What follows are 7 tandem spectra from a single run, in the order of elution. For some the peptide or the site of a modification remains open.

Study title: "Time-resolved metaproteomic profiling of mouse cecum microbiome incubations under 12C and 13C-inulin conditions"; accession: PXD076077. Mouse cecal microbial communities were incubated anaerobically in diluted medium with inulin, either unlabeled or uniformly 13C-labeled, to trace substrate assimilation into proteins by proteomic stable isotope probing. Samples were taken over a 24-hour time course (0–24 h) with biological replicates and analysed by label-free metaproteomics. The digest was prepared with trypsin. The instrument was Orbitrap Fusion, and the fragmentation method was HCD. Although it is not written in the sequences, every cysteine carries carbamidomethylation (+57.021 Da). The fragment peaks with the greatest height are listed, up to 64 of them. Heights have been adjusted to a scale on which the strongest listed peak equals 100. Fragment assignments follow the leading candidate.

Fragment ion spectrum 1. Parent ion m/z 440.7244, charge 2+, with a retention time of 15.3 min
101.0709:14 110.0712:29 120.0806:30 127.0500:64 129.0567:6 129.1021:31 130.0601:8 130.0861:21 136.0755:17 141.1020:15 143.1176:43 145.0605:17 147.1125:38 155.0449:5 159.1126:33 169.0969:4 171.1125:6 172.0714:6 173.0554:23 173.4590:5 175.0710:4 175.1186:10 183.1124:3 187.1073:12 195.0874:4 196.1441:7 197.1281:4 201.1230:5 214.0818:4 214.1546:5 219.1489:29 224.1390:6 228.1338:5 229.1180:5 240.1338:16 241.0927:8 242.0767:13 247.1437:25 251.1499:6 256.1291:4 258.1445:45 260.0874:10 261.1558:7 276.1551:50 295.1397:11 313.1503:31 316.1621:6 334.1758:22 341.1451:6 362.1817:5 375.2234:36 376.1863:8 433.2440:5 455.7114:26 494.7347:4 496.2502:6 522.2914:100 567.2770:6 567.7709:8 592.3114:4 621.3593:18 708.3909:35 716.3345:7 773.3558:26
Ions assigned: 147.1125 -> y1 +K | 276.1551 -> y2 +E | 375.2234 -> y3 +V | 522.2914 -> y4 +F | 621.3593 -> y5 +V | 708.3909 -> y6 +S | 173.0554 -> b2 +GD | 260.0874 -> b3 +S | 129.1021 -> y1-H2O | 130.0861 -> y1-NH3 | 258.1445 -> y2-H2O | 155.0449 -> b2-H2O | 242.0767 -> b3-H2O | 341.1451 -> b4-H2O | 145.0605 -> a2 | 159.1126 -> internal SV-CO | 169.0969 -> internal SV-H2O | 187.1073 -> internal SV | 201.1230 -> internal VE-CO | 219.1489 -> internal VF-CO | 229.1180 -> internal VE | 247.1437 -> internal VF | 334.1758 -> internal SVF | 376.1863 -> internal FVE | 433.2440 -> internal SVFV | 120.0806 -> immonium F
Candidate peptides:
  GDSVFVEK 95%
Calculated mass: 879.4338 Da; Precursor error: +0.5 ppm; Backbone bonds with an ion: 6 of 7; Neutral mass: 879.434 Da; Order not fixed by the main ion series: G1-D2

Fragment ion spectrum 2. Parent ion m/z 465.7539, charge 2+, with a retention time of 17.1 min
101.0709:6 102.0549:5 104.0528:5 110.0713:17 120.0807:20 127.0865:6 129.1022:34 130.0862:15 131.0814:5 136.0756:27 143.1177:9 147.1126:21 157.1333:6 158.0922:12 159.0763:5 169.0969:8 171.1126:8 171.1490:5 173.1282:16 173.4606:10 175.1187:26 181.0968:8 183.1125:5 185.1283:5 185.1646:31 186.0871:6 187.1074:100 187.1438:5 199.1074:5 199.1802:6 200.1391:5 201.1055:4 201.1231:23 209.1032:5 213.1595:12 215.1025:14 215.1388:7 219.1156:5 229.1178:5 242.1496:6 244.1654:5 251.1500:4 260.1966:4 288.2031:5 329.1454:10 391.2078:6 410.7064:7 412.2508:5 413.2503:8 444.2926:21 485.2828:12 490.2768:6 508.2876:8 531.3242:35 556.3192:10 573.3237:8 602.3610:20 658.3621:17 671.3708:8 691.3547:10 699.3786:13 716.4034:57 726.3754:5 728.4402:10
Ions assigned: 175.1187 -> y1 +R | 288.2031 -> y2 +I | 444.2926 -> y4 +GV | 531.3242 -> y5 +S | 602.3610 -> y6 +A | 716.4034 -> y7 +N | 215.1025 -> b2 +DV | 329.1454 -> b3 +N | 158.0922 -> y1-NH3 | 699.3786 -> y7-NH3 | 187.1074 -> a2
Candidate peptides:
  DVNASGVIR 95%
Calculated mass: 929.4930 Da; Precursor error: +0.2 ppm; Backbone bonds with an ion: 6 of 8; Neutral mass: 929.493 Da; Order not fixed by the main ion series: D1-V2, G6-V7

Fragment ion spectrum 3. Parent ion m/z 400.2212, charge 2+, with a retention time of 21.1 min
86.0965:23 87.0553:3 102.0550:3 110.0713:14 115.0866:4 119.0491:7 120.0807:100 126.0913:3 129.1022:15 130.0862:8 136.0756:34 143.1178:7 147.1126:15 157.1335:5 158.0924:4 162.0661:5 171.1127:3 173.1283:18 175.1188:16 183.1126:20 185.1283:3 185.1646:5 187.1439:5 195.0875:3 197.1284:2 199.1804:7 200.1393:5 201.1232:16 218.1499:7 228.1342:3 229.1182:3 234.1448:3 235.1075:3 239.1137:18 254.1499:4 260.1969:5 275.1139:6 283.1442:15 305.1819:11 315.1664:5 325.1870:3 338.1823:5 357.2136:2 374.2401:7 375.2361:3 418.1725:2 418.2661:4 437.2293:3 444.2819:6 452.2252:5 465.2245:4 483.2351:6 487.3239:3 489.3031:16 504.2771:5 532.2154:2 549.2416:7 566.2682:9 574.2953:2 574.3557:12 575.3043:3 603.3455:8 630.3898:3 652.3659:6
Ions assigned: 147.1126 -> y1 +K | 218.1499 -> y2 +A | 305.1819 -> y3 +S | 418.2661 -> y4 +L | 489.3031 -> y5 +A | 652.3659 -> y6 +Y | 129.1022 -> y1-H2O | 130.0862 -> y1-NH3 | 200.1393 -> y2-H2O | 201.1232 -> y2-NH3 | 283.1442 -> a2 | 157.1335 -> internal AL-CO | 185.1283 -> internal AL | 235.1075 -> internal YA | 86.0965 -> immonium L/I | 120.0807 -> immonium F | 136.0756 -> immonium Y
Candidate peptides:
  FYALSAK 95%
Calculated mass: 798.4276 Da; Precursor error: +0.3 ppm; Backbone bonds with an ion: 6 of 6; Neutral mass: 798.428 Da; Order not fixed by the main ion series: none

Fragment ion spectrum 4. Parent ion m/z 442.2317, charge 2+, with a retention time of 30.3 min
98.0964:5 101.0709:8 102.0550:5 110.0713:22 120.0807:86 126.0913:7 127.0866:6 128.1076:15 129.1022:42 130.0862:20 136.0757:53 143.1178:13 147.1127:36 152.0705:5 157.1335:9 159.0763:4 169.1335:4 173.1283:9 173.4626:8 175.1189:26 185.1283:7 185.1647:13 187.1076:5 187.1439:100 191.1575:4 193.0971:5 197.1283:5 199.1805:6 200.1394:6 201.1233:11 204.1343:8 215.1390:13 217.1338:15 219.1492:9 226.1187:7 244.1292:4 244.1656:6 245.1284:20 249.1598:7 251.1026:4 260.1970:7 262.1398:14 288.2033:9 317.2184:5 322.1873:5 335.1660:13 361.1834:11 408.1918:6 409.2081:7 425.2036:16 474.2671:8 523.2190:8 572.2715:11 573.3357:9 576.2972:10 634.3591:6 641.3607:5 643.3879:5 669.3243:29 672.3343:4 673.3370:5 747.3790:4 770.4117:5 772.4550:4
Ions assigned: 147.1127 -> y1 +K | 262.1398 -> y2 +D | 425.2036 -> y3 +Y | 572.2715 -> y4 +F | 669.3243 -> y5 +P | 335.1660 -> y5++ | 215.1390 -> b2 +TL | 129.1022 -> y1-H2O | 130.0862 -> y1-NH3 | 244.1292 -> y2-H2O | 197.1283 -> b2-H2O | 187.1439 -> a2 | 217.1338 -> internal PF-CO | 245.1284 -> internal PF | 408.1918 -> internal PFY | 523.2190 -> internal PFYD | 120.0807 -> immonium F | 136.0757 -> immonium Y
Candidate peptides:
  TLPFYDK 80%
Neutral mass: 882.449 Da

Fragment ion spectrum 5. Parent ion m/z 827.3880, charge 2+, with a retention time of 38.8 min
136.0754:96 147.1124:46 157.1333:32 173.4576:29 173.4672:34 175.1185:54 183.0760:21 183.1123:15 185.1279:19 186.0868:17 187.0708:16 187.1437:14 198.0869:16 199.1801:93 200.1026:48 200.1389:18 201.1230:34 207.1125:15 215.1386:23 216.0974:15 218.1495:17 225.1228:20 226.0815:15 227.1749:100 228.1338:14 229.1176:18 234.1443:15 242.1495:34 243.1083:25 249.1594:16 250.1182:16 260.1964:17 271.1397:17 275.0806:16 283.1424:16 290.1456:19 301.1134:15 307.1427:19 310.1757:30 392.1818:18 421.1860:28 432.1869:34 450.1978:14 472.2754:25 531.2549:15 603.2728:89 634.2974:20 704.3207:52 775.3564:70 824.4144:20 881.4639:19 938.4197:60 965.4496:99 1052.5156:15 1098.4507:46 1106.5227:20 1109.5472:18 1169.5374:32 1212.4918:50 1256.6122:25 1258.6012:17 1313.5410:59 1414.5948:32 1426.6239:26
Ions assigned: none made
Candidate peptides: no reliable match
Neutral mass: 1652.761 Da
Several fragments fit a peptide of similar m/z: LLLTNCYATPSEDR, charge 2, m/z 826.90; its peaks: 175.1185 -> y1 | 227.1749 -> b2 | 290.1456 -> y2 | 603.2728 -> y5 | 704.3207 -> y6 | 775.3564 -> y7 | 938.4197 -> y8 | 1098.4507 -> y9 | 1212.4918 -> y10 | 1313.5410 -> y11 | 1426.6239 -> y12

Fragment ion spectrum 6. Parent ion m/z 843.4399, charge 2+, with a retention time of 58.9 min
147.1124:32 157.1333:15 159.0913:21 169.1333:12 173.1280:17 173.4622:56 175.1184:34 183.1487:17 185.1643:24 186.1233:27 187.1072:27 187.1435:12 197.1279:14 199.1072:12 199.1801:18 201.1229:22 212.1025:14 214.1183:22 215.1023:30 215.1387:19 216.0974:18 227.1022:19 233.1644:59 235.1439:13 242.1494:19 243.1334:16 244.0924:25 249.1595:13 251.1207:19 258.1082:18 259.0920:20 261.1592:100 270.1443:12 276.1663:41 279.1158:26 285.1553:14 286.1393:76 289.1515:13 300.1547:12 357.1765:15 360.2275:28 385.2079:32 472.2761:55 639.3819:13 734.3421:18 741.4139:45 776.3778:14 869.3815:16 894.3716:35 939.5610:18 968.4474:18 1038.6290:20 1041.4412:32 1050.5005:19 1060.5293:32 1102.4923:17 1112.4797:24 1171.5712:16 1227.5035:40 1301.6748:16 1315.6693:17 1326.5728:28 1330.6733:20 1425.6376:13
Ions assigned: 147.1124 -> y1 +K | 472.2761 -> y4 +PVE | 741.4139 -> y7 +PAT | 1060.5293 -> y10 +GFD | 1301.6748 -> y12 +LQ | 215.1023 -> b2 +DV | 286.1393 -> b3 +A | 385.2079 -> b4 +V | 1171.5712 -> y11-NH3 | 187.1072 -> a2 | 270.1443 -> internal PAT
Candidate peptides:
  DVAVLQGFDPATPVEK 85%
Calculated mass: 1684.8672 Da; Precursor error: -1.2 ppm; Backbone bonds with an ion: 7 of 15; Neutral mass: 1684.865 Da; Order not fixed by the main ion series: D1-V2, L5-Q6, G7-D9, P10-T12, P13-E15

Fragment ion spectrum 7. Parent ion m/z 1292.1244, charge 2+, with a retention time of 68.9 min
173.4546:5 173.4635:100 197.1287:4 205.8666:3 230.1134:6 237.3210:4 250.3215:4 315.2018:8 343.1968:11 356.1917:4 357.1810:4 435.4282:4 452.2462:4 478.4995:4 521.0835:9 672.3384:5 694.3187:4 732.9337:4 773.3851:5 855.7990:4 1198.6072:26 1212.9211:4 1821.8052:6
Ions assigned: none made
Candidate peptides: no reliable match
Neutral mass: 2582.234 Da